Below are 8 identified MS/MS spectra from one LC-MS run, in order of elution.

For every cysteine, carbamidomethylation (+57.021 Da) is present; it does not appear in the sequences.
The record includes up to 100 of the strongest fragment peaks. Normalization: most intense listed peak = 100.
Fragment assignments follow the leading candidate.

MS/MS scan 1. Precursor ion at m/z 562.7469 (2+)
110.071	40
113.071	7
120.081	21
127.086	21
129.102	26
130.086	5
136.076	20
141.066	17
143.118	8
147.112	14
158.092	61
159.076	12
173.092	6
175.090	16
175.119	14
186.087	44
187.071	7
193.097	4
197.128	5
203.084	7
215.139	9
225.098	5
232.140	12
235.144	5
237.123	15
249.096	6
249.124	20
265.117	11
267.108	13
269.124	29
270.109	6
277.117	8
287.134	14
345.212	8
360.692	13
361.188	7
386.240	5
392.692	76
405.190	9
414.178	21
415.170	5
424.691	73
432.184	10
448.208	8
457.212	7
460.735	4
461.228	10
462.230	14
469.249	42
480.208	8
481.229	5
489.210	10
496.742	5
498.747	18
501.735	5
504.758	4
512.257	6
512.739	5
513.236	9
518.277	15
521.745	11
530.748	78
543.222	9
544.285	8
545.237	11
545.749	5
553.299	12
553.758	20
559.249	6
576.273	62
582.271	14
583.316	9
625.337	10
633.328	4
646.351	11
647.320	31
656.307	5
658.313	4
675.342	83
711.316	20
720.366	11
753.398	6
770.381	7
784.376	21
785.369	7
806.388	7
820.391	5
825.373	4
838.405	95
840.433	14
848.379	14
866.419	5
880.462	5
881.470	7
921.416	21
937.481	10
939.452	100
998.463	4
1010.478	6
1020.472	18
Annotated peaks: 110.071: immonium H | 120.081: immonium F | 158.092: y1-NH3 | 175.119: y1 | 249.124: a2 | 277.117: b2 | 392.692: y6-CH4SO²⁺ | 405.190: y3-CH4SO | 414.178: b3 | 424.691: y6²⁺ | 457.212: y7-CH4SO²⁺ | 480.208: y7-H2O²⁺ | 489.210: y7²⁺ | 518.277: y4-CH4SO | 530.748: p-CH4SO²⁺ | 543.222: b4 | 582.271: y4 | 647.320: y5-CH4SO | 656.307: b5 | 711.316: y5 | 784.376: y6-CH4SO | 848.379: y6
Suggested sequence: FEHELM(+15.99)M(+15.99)R (99%)
Measured neutral mass: 1123.479 Da
Likely also present: NATYVNTEGR/2 at m/z 562.77, with 186.087: b2 | 232.140: y2 | 287.134: b3 | 462.230: y4 | 576.273: y5 | 675.342: y6 | 838.405: y7 | 939.452: y8

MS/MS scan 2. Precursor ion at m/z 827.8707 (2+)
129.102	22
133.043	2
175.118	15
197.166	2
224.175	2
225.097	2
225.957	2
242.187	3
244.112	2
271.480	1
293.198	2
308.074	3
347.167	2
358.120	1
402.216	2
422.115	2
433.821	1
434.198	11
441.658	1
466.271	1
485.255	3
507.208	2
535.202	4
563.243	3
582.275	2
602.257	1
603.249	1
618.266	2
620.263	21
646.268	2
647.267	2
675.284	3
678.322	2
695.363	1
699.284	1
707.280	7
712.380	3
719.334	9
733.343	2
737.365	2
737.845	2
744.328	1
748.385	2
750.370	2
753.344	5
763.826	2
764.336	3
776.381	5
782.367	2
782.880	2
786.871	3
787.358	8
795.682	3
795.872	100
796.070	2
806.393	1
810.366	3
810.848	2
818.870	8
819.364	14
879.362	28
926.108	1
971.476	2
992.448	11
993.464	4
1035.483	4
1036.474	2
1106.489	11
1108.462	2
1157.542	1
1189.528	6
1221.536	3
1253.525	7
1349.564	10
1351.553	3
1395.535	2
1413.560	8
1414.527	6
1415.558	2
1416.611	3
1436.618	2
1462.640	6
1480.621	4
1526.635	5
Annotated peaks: 133.043: immonium C(cam) | 175.118: y1 | 224.175: b2-H2O | 242.187: b2 | 308.074: CM(+15.99) internal | 347.167: y3 | 402.216: b3 | 422.115: CM(+15.99)N internal | 434.198: y4 | 485.255: b4-CH4SO | 535.202: LCM(+15.99)N internal | 563.243: y5 | 602.257: y6-H2O | 618.266: y11-H2O²⁺ | 620.263: y6 | 646.268: b5-NH3 | 675.284: y12-CH4SO²⁺ | 707.280: y12²⁺ | 712.380: b6-CH4SO | 719.334: y7 | 748.385: a6 | 763.826: y13²⁺ | 776.381: b6 | 795.872: p-CH4SO²⁺ | 818.870: p-H2O²⁺ | 819.364: p-NH3²⁺ | 879.362: y8 | 971.476: b8-CH4SO | 992.448: y9 | 1035.483: b8 | 1106.489: y10 | 1157.542: b10-CH4SO | 1189.528: y11-CH4SO | 1221.536: b10 | 1253.525: y11 | 1349.564: y12-CH4SO | 1395.535: y12-H2O | 1413.560: y12 | 1462.640: y13-CH4SO | 1480.621: b13 | 1526.635: y13
Suggested sequence: KLCM(+15.99)NICVGESGDR (99%)
Measured neutral mass: 1653.727 Da

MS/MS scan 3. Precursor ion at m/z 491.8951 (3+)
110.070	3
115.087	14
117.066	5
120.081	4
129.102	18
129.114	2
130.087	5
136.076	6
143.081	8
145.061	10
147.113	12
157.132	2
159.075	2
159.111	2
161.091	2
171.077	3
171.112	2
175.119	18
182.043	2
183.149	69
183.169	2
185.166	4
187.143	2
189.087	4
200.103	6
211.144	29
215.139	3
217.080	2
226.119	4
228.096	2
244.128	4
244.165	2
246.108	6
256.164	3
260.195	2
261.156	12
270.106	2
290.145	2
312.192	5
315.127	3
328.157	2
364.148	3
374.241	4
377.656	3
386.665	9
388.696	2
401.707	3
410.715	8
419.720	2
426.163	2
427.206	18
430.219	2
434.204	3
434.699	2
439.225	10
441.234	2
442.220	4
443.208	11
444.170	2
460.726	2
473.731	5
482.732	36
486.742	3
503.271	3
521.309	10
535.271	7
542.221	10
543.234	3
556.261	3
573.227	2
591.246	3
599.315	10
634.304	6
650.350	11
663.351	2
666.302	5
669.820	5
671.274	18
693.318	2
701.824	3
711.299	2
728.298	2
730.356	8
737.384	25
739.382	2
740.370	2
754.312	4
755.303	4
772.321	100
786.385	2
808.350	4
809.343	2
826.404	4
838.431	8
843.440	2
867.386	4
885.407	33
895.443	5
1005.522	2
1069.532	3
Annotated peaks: 110.070: immonium H | 115.087: a2 | 129.102: y1-H2O | 130.087: y1-NH3 | 143.081: b2 | 147.113: y1 | 260.195: y2 | 486.742: y8²⁺ | 503.271: y9-CH4SO²⁺ | 535.271: y9²⁺ | 634.304: y11-CH4SO²⁺ | 666.302: y11²⁺ | 669.820: y12-CH4SO²⁺ | 701.824: y12²⁺ | 1069.532: y9
Suggested sequence: AADM(+15.99)PHM(+15.99)DIEALK (90%)
Measured neutral mass: 1472.663 Da
Likely also present: SGTSEFLNK/2 at m/z 491.75, with 145.061: b2 | 246.108: b3 | 261.156: y2 | 374.241: y3 | 521.309: y4 | 650.350: y5 | 737.384: y6 | 838.431: y7

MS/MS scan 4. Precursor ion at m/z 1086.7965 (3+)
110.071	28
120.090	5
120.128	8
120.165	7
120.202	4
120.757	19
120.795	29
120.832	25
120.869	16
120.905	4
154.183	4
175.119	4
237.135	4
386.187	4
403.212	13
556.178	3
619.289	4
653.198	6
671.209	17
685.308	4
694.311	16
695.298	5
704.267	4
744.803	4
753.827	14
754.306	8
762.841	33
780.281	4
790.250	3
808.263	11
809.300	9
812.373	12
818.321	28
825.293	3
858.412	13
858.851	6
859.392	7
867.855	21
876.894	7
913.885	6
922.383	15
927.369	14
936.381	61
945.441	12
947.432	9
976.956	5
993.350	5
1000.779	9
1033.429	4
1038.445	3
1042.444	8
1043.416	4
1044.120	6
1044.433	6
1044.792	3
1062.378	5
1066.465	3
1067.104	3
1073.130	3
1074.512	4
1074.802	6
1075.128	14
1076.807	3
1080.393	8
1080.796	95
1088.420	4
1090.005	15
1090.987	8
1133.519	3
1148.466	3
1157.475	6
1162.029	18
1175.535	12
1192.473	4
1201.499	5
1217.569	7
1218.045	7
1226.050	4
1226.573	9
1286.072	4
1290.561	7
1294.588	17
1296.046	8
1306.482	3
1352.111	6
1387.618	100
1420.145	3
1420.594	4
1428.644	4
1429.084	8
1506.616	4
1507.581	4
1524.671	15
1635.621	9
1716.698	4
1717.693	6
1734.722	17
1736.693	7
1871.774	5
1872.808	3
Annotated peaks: 110.071: immonium H | 175.119: y1 | 237.135: VH internal | 386.187: y3-NH3 | 403.212: y3 | 556.178: b4 | 619.289: y5 | 653.198: b5-H2O | 671.209: b5 | 685.308: y13-H2O²⁺ | 694.311: y13²⁺ | 704.267: b12²⁺ | 744.803: b13-H2O²⁺ | 753.827: y14-H2O²⁺ | 762.841: y14²⁺ | 790.250: b6-H2O | 808.263: b6 | 812.373: y15²⁺ | 818.321: b14²⁺ | 858.412: y8 | 858.851: b15-H2O²⁺ | 867.855: b15²⁺ | 876.894: y16²⁺ | 927.369: b16-H2O²⁺ | 936.381: b16²⁺ | 945.441: y9 | 976.956: y18²⁺ | 993.350: b8 | 1033.429: b18-H2O²⁺ | 1062.378: b9-H2O | 1080.393: b9 | 1080.796: p-H2O³⁺ | 1090.005: y20²⁺ | 1133.519: y21²⁺ | 1148.466: b20-H2O²⁺ | 1157.475: b20²⁺ | 1162.029: y22²⁺ | 1175.535: y11 | 1192.473: b21-NH3²⁺ | 1226.050: y23²⁺ | 1286.072: y24-NH3²⁺ | 1290.561: y12 | 1294.588: y24²⁺ | 1306.482: b11 | 1352.111: y25²⁺ | 1387.618: y13 | 1506.616: b13 | 1524.671: y14 | 1635.621: b14 | 1716.698: b15-H2O | 1717.693: b15-NH3 | 1734.722: b15 | 1871.774: b16
Suggested sequence: EECHDHQGSPETVEVHPDTESPAASEPMR (99%)
Measured neutral mass: 3257.368 Da

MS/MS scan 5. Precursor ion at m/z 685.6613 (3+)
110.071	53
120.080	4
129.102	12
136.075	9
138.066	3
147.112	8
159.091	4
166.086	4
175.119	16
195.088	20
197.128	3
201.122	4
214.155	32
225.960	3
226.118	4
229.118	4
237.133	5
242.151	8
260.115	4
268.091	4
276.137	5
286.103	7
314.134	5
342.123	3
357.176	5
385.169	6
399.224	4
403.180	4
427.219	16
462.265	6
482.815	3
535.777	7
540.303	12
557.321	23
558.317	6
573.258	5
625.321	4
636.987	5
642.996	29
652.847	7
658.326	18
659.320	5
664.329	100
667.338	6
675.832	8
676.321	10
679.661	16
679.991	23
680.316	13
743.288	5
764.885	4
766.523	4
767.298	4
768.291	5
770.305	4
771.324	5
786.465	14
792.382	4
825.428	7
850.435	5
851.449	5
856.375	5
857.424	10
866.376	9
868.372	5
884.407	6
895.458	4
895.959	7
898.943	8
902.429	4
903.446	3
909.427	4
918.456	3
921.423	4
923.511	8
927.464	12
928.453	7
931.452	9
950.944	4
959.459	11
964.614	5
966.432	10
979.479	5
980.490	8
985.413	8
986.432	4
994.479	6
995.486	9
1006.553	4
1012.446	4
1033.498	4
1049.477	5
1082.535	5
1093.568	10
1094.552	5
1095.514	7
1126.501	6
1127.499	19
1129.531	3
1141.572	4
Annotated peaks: 110.071: immonium H | 159.091: immonium W | 175.119: y1 | 195.088: b2 | 314.134: a3 | 342.123: b3 | 462.265: y7²⁺ | 535.777: y8²⁺ | 540.303: y4-NH3 | 557.321: y4 | 664.329: p-CH4SO³⁺ | 679.661: p-H2O³⁺ | 679.991: p-NH3³⁺ | 743.288: b7 | 786.465: y6 | 792.382: b8-CH4SO | 825.428: y14-CH4SO²⁺ | 856.375: b8 | 857.424: y14²⁺ | 921.423: b9-CH4SO | 923.511: y7 | 927.464: y16-CH4SO²⁺ | 950.944: y16-NH3²⁺ | 959.459: y16²⁺ | 985.413: b9 | 1006.553: y8-CH4SO
Suggested sequence: HGM(+15.99)WGSALEM(+15.99)HTKPWVR (99%)
Measured neutral mass: 2053.962 Da

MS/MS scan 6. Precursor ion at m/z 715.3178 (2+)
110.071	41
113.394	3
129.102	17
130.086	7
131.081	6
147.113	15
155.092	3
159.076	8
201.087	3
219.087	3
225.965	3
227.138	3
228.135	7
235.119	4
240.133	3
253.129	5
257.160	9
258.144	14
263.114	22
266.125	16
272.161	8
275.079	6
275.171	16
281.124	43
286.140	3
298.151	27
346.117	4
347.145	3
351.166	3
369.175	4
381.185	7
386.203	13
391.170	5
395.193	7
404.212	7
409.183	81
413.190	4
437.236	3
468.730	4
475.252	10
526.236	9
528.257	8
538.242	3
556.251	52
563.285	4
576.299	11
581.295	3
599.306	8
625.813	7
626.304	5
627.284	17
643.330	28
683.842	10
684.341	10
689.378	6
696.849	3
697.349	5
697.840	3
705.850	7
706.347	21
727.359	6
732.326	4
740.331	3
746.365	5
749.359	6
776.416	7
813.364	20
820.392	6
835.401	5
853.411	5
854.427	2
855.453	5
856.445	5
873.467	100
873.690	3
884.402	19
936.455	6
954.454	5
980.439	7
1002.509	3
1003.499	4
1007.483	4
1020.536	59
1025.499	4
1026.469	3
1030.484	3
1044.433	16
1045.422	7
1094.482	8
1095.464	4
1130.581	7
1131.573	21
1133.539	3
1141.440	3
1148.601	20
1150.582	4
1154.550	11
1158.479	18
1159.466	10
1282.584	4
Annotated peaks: 129.102: y1-H2O | 130.086: y1-NH3 | 131.081: a2 | 147.113: y1 | 159.076: b2 | 272.161: b3 | 369.175: b4-NH3 | 386.203: b4 | 395.193: y3 | 526.236: y4 | 563.285: y5-CH4SO | 627.284: y5 | 813.364: y6 | 884.402: y7 | 980.439: y8-CH4SO | 1044.433: y8 | 1094.482: y9-CH4SO | 1141.440: y9-NH3 | 1158.479: y9
Suggested sequence: SAINCAWTMM(+15.99)TK (90%) or SAINCAWTM(+15.99)MTK (10%)
Measured neutral mass: 1428.621 Da

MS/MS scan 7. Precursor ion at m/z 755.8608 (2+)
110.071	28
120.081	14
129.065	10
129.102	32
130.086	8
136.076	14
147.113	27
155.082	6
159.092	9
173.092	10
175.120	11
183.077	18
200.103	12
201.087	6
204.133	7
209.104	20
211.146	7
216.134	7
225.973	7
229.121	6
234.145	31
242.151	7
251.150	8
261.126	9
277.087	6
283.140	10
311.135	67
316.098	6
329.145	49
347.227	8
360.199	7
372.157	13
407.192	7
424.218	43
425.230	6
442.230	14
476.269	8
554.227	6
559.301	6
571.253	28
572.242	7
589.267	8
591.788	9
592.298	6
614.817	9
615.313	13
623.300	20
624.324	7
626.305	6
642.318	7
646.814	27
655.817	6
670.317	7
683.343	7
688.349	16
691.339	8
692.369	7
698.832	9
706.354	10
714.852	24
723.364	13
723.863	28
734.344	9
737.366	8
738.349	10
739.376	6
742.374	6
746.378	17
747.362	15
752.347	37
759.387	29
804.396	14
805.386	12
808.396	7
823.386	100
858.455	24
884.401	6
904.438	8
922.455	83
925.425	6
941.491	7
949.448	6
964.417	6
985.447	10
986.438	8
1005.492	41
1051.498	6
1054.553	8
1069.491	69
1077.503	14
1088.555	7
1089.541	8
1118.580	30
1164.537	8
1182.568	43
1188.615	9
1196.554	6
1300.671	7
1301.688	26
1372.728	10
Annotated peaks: 129.102: y1-H2O | 130.086: y1-NH3 | 147.113: y1 | 173.092: a2 | 183.077: b2-H2O | 200.103: AQ internal | 201.087: b2 | 216.134: y2-H2O | 234.145: y2 | 242.151: QL internal | 261.126: LM(+15.99) internal | 277.087: EM(+15.99) internal | 311.135: b3-H2O | 329.145: b3 | 347.227: y3 | 424.218: b4-H2O | 442.230: b4 | 476.269: y4 | 571.253: b5-H2O | 572.242: b5-NH3 | 589.267: b5 | 591.788: y10²⁺ | 623.300: y5 | 646.814: y11-H2O²⁺ | 655.817: y11²⁺ | 670.317: b6-H2O | 688.349: y6-CH4SO | 691.339: y12²⁺ | 723.863: p-CH4SO²⁺ | 734.344: y6-H2O | 752.347: y6 | 759.387: y7-CH4SO | 805.386: y7-H2O | 823.386: y7 | 858.455: y8-CH4SO | 904.438: y8-H2O | 922.455: y8 | 1005.492: y9-CH4SO | 1051.498: y9-H2O | 1069.491: y9 | 1118.580: y10-CH4SO | 1182.568: y10
Suggested sequence: EAQLM(+15.99)VAEM(+15.99)ELSK (99%)
Measured neutral mass: 1509.707 Da

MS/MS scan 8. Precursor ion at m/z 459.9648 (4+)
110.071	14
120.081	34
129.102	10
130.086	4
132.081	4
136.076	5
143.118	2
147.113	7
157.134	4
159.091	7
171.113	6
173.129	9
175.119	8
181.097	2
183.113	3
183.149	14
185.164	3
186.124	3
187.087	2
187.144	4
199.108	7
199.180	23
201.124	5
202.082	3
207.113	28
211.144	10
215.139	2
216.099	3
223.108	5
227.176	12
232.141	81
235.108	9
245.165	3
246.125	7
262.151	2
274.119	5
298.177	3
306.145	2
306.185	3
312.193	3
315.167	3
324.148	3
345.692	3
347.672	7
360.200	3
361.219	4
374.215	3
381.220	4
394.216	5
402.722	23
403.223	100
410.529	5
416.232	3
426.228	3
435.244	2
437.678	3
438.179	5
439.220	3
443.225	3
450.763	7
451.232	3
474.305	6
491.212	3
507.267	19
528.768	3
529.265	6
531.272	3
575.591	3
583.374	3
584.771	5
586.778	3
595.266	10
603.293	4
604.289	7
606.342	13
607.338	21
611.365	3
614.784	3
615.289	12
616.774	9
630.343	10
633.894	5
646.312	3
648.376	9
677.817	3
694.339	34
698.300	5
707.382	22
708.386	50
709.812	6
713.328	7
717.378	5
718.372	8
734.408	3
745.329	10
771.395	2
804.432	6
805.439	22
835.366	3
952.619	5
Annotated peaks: 110.071: immonium H | 120.081: immonium F | 129.102: y1-H2O | 130.086: y1-NH3 | 136.076: immonium Y | 147.113: y1 | 159.091: immonium W | 173.129: a2 | 183.113: b2-H2O | 201.124: b2 | 439.220: y3 | 584.771: y10-CH4SO²⁺ | 616.774: y10²⁺ | 677.817: y11-CH4SO²⁺ | 698.300: y6 | 709.812: y11²⁺ | 713.328: y12-CH4SO²⁺ | 745.329: y12²⁺ | 835.366: y7
Suggested sequence: ISFAWHIM(+15.99)HSGDYEK (90%)
Measured neutral mass: 1835.830 Da
Likely also present: LPTVFNAR/2 at m/z 459.26, with 175.119: y1 | 211.144: b2 | 312.193: b3 | 360.200: y3 | 507.267: y4 | 707.382: y6 | 804.432: y7

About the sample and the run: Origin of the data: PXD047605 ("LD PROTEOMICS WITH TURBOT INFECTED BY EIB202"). The biological source of the sample is Scophthalmus maximus. Sample details: material: liver lipid droplets; time: 48 hours post-injection; treatment: PBS injection (control). Protease: trypsin. Instrument used: Q Exactive HF. Fragmentation used: HCD.